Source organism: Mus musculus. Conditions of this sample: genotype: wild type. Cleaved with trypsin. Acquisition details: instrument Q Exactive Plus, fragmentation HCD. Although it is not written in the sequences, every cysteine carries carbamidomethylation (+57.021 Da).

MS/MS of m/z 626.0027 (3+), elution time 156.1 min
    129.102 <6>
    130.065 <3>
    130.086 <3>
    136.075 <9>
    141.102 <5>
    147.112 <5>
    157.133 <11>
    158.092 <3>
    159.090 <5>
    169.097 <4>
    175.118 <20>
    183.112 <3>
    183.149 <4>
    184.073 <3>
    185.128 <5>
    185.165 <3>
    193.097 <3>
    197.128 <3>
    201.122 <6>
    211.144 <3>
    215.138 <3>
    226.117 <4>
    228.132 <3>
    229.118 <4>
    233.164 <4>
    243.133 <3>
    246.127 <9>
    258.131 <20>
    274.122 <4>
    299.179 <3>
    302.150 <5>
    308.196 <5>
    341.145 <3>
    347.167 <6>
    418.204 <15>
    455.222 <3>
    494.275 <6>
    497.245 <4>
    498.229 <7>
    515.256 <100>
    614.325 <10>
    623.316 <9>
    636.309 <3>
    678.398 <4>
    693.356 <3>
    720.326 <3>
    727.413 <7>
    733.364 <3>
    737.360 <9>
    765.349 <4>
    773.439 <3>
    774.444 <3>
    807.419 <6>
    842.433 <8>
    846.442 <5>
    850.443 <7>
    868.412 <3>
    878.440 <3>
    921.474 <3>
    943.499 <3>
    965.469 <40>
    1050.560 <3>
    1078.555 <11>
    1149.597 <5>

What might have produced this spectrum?
ALPPLWENLDLVPAGDR (prob. 0.99)

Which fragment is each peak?
ion	m/z
y1 +R	175.118
y3 +GD	347.167
y4 +A	418.204
y5 +P	515.256
y5 2+	258.131
y6 +V	614.325
y7 +L	727.413
y8 +D	842.433
y15 2+	846.442
b2 +AL	185.128
b6	678.398
b8 +EN	921.474
b10 +LD	1149.597
y1-NH3	158.092
y5-H2O	497.245
y5-NH3	498.229
a2	157.133
internal PA-CO	141.102
internal PA	169.097
internal LP-CO	183.149
internal VP	197.128
internal LD-CO	201.122
internal LP	211.144
internal PAG	226.117
internal NL	228.132
internal LD	229.118
internal LPP	308.196
internal PAGD	341.145
internal PPLW	494.275
internal PPLWE	623.316
internal PPLWEN	737.360
imm W	159.090

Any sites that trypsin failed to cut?
Missed cleavages: none.

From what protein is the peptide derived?
Carbonic anhydrase 5B, mitochondrial (Ca5b, Q9QZA0), residues 47 to 63.

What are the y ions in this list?
y1, y3, y4, y5, y6, y7, y8 and y15.

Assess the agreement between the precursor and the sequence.
The calculated value is m/z 626.0036, and the resulting error is -1.5 ppm.